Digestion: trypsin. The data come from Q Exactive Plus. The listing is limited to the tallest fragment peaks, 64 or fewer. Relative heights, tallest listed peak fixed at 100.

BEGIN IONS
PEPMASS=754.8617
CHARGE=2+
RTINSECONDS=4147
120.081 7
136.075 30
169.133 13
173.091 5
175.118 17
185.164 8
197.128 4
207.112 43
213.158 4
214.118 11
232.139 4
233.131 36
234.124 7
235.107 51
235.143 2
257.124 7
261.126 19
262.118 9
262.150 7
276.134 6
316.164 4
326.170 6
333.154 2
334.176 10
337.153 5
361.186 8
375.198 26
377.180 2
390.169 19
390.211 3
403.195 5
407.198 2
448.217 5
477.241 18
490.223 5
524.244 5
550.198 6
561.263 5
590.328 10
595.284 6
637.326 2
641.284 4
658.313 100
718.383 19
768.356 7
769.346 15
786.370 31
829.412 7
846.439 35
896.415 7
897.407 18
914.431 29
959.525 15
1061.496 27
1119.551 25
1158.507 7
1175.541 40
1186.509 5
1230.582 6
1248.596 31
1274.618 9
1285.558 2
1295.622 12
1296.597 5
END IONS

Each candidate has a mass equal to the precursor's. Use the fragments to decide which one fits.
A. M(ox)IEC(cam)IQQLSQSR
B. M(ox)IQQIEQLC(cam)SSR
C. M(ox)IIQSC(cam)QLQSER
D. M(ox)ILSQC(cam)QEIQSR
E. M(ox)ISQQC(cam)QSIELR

A fits best.

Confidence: firm, 99%
Annotated peaks: {"175.118": "y1", "197.128": "b2-CH4SO", "233.131": "a2", "261.126": "b2", "262.150": "y2", "326.170": "b3-CH4SO", "390.169": "b3", "390.211": "y3", "477.241": "y4", "550.198": "b4", "590.328": "y5", "718.383": "y6", "829.412": "y7-NH3", "846.439": "y7", "959.525": "y8", "1119.551": "y9", "1230.582": "y10-H2O", "1248.596": "y10"}